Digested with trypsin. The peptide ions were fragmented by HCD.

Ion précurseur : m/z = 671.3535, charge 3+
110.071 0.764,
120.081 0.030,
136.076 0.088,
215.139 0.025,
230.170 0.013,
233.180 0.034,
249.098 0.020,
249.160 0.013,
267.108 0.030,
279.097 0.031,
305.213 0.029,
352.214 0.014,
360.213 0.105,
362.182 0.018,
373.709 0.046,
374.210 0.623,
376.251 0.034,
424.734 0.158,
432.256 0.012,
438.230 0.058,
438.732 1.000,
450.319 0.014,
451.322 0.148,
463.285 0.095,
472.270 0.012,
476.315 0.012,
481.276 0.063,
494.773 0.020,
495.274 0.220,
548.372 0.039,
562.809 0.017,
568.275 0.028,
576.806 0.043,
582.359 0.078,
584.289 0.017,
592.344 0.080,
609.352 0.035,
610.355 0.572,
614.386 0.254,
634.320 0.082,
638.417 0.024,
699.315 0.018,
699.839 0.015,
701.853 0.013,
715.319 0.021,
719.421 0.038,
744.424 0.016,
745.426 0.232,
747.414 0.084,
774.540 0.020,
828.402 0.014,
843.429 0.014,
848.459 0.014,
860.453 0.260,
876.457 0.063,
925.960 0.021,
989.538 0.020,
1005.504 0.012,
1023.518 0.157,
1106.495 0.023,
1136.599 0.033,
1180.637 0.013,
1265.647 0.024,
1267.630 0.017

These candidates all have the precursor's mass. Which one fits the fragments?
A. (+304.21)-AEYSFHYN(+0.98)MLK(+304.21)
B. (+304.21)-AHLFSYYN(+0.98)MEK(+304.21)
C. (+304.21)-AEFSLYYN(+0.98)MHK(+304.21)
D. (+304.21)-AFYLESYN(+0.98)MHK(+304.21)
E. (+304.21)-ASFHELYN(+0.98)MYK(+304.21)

The answer is E, (+304.21)-ASFHELYN(+0.98)MYK(+304.21). Ion types: b and y; matched: 2 for A, 2 for B, 4 for C, 4 for D and 21 for E.

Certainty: very high
Explained peaks:
110.071: imm. H
120.081: imm. F
136.076: imm. Y
249.098: int(HE-18)
267.108: int(HE)
279.097: int(YN(+0.98))
305.213: whole tag
374.210: b4^2
376.251: b1
438.732: b5^2
451.322: y1
463.285: b2
495.274: b6^2
576.806: b7^2
582.359: a3
592.344: b3-18
610.355: b3
614.386: y2
634.320: b8^2
699.839: b9^2
701.853: y8^2
719.421: a4
745.426: y3
747.414: b4
843.429: y4-17
848.459: a5
860.453: y4
876.457: b5
989.538: b6
1023.518: y5
1136.599: y6
1265.647: y7
1267.630: b8